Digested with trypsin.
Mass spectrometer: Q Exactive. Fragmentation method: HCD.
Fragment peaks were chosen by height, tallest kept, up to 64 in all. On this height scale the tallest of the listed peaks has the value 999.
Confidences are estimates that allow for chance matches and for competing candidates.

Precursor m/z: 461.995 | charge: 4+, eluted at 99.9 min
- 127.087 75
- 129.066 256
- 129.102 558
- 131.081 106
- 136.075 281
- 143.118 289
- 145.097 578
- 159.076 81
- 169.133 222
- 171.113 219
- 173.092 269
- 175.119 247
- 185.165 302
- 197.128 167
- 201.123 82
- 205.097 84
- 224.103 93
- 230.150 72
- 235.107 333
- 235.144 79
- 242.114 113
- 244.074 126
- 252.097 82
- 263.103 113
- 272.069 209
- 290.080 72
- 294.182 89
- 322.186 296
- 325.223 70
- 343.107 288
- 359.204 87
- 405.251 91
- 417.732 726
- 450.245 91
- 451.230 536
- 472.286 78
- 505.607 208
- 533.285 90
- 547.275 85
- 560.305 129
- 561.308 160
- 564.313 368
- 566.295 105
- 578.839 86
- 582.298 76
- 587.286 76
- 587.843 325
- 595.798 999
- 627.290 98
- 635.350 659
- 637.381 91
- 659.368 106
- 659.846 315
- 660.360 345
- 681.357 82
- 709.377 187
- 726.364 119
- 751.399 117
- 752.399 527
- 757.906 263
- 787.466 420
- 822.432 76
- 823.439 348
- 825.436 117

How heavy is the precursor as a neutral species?
With 1.00728 as the proton mass, (m/z − 1.00728) × 4 = 1843.951 Da.

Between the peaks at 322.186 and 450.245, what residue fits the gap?
They sit 128.059 apart, and that matches glutamine (Q) (residue mass 128.059).

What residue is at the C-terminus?
The residue is arginine (R).

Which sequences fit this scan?
TASAPVKPGSDLRDQFR - 99%

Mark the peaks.
y1 (175.119); y2 (322.186); y3 (450.245); y6 2+ (417.732); y9 2+ (547.275); y10 2+ (595.798); y11 2+ (659.846); y12 2+ (709.377); y13 2+ (757.906); y13 3+ (505.607); b2 (173.092); y10-NH3 2+ (587.286); b3-H2O (242.114); a2 (145.097); int PVK (325.223)

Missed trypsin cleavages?
1 (after R13).

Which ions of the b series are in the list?
b2.

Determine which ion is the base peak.
The ion y10 2+ gives the peak at m/z 595.798; it corresponds to the last 10 residues (PGSDLRDQFR), charge 2+.